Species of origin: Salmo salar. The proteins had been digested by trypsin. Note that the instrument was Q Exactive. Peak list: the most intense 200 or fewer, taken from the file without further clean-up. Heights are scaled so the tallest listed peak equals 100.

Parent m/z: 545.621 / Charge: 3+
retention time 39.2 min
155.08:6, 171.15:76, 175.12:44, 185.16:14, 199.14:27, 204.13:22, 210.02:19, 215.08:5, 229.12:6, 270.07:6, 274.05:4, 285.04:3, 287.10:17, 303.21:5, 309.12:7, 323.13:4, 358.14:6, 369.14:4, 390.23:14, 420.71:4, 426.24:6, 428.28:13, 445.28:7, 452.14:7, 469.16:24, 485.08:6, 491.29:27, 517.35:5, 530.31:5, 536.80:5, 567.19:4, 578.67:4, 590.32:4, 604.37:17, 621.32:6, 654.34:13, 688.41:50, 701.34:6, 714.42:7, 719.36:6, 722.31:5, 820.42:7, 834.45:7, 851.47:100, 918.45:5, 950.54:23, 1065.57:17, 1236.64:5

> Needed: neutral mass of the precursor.
1633.841 Da, found by subtracting 1.00728 from the m/z and multiplying the difference by 3.

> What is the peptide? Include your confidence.
VVEAGNDVYGNTIKR, 99%

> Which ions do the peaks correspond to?
a2 = 171.15; y1 = 175.12; b2 = 199.14; internal VE = 229.12; internal GND = 287.10; y2 = 303.21; internal AGND = 358.14; y7²⁺ = 426.24; y4 = 517.35; y12²⁺ = 654.34; y6 = 688.41; y7-NH3 = 834.45; y7 = 851.47; y8 = 950.54; y9 = 1065.57; y11 = 1236.64

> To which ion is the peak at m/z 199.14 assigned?
m/z 199.14 is due to b2, that is, the first 2 residues (VV), charge 1+.

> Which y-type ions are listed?
y1, y2, y4, y6, y7, y8, y9, y11 and y12.

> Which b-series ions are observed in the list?
b2.

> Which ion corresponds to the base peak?
m/z 851.47 represents y7, namely the last 7 residues (YGNTIKR), charge 1+.